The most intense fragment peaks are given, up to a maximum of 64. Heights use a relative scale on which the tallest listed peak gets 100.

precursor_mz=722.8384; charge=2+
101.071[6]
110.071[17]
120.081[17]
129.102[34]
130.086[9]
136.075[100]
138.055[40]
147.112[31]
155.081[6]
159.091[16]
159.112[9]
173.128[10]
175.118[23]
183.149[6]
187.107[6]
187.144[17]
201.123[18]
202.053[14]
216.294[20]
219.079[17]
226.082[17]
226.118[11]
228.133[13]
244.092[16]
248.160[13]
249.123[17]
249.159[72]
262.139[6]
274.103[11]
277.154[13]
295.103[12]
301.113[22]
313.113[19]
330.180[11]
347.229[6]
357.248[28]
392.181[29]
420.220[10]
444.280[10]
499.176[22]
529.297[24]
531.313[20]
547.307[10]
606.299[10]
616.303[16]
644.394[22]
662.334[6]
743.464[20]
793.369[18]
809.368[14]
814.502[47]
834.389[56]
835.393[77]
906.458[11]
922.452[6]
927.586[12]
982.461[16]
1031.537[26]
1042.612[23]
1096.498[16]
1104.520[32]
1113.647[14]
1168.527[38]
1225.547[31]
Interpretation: YLDMIM[Oxidation]DAEVTK, medium; or YLDM[Oxidation]IMDAEVTK, very low
Measured neutral mass: 1443.662 Da
Explained peaks for the leading candidate: 136.075 immonium Y | 249.159 a2+ | 1168.527 y10+ | 129.102 y1-H2O+ | 1104.520 y10-CH4SO+ | 147.112 y1+ | 392.181 b3+ | 529.297 y5-H2O+ | 809.368 y7+ | 277.154 b2+ | 248.160 y2+ | 547.307 y5+ | 130.086 y1-NH3+ | 662.334 y6+ | 922.452 y8+ | 347.229 y3+

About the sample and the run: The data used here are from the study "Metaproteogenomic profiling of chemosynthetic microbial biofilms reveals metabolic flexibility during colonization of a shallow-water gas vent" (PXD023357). Conditions of this sample: organism: microbial mat metagenome (Epsilon- and Gammaproteobacteria); material: filamentous microbial biofilm; setting: shallow-water marine gas vent, about 3 m depth; extract: total protein, Laemmli buffer and urea, in-gel trypsin digest; method: label-free nanoLC-MS/MS, C18, Q Exactive HF, data-dependent acquisition. Proteins were cut into peptides with trypsin.